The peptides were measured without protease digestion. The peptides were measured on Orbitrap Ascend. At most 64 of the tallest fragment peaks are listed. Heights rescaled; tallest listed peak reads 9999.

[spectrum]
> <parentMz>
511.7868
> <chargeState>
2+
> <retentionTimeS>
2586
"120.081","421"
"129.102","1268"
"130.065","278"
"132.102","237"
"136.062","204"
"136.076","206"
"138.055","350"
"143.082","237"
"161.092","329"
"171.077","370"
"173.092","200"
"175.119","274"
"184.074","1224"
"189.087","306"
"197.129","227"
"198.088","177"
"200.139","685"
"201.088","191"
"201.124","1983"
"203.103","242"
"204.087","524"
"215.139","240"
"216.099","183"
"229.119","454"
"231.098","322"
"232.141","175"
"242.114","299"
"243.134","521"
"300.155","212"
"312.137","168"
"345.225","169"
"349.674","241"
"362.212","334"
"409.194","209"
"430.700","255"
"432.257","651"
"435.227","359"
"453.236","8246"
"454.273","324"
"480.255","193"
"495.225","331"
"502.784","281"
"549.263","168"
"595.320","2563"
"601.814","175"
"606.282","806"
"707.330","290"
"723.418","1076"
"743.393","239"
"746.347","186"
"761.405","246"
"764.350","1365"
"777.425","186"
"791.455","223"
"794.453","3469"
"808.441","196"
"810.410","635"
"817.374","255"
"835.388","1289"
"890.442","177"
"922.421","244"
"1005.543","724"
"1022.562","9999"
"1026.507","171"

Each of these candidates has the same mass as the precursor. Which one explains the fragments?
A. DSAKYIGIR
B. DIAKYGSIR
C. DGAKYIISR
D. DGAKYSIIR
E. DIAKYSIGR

Option E. b and y ions that find a matching peak: 3 for A, 9 for B, 3 for C, 2 for D and 11 for E.

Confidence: 99%
Fragment ions:
mz,ion
136.076,immonium Y
175.119,y1
201.124,a2
229.119,b2
232.141,y2
300.155,b3
345.225,y3
362.212,y6 2+
432.257,y4
454.273,y8 2+
502.784,p-H2O 2+
595.320,y5
723.418,y6
777.425,y7-NH3
794.453,y7
1022.562,p
Looks chimeric with: TSAGTGGMWR [z=2] - b2 189.087, y4 549.263, y5 606.282, y6 707.330, y7 764.350, y8 835.388, y9 922.421